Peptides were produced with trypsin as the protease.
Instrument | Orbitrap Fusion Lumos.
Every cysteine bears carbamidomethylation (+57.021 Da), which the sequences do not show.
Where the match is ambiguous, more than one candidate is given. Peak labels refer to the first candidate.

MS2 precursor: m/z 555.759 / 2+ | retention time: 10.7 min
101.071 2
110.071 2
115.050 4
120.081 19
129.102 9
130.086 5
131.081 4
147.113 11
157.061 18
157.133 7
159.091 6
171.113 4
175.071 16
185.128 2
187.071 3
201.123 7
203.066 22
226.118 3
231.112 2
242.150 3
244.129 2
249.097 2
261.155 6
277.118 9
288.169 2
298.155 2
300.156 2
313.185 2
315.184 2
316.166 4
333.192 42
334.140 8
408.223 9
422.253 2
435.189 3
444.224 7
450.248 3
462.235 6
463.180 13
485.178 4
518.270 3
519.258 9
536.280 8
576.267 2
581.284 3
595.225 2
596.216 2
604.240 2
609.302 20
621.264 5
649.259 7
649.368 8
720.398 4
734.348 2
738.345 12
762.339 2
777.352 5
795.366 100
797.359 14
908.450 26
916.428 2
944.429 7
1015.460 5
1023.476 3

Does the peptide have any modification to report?
No, none.

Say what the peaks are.
147.11 y1 +K | 333.19 y2 +W | 462.24 y3 +E | 609.30 y4 +F | 738.35 y5 +E | 795.37 y6 +G | 908.45 y7 +I | 1023.48 y8 +D | 203.07 b2 +SD | 129.10 y1-H2O | 130.09 y1-NH3 | 315.18 y2-H2O | 316.17 y2-NH3 | 444.22 y3-H2O | 777.35 y6-H2O | 175.07 a2 | 171.11 IG internal | 187.07 GE internal | 277.12 EF internal | 300.16 IGE internal | 334.14 GEF internal | 463.18 GEFE internal | 120.08 immonium F | 159.09 immonium W

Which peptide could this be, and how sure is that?
#1 SDIGEFEWK, near certain

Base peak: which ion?
That's y6 at m/z 795.366, in other words the last 6 residues (GEFEWK), charge 1+.

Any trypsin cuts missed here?
No missed cleavages.

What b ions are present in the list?
b2.

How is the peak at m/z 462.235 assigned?
That peak, m/z 462.235, is y3: the last 3 residues (EWK), charge 1+.